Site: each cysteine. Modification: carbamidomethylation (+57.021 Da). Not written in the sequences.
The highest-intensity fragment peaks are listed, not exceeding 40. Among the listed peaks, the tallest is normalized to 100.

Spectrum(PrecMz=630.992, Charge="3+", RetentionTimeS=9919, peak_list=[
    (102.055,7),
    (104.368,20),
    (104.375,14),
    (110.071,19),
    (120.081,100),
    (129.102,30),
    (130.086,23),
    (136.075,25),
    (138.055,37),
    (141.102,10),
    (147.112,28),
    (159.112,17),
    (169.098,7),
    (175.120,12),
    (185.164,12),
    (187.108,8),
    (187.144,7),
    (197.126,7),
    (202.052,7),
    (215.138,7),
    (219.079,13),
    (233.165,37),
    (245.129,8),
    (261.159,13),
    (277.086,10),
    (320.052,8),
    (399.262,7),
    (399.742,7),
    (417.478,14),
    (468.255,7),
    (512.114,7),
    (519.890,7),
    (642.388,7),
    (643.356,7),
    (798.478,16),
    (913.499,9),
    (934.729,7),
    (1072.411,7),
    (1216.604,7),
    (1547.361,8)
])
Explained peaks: y(1) 147.112, y(7) 798.478, y(7)++ 399.742, y(8) 913.499, b(2) 261.159, y(1)-H2O 129.102, y(1)-NH3 130.086, a(2) 233.165, DVRP internal 468.255, imm E 102.055, imm F 120.081
Top hit: LFAM(ox)EGAELDVRPDALK
Estimated probability: 90%
Modifications: oxidation on M4
Theoretical neutral mass: 1889.9557 Da
Matched intensity: 46%
Backbone bonds with an ion: 4 of 16
Taxon: Bordetella bronchiseptica
Precursor neutral mass: 1889.954 Da
Residues whose order the peaks leave open: L1-F2, A3-L9, V11-L16

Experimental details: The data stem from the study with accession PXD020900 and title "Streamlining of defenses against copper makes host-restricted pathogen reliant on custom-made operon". Organism(s): Bordetella bronchiseptica. Enzyme used for proteolysis: trypsin. Mass spectrometer: Q Exactive.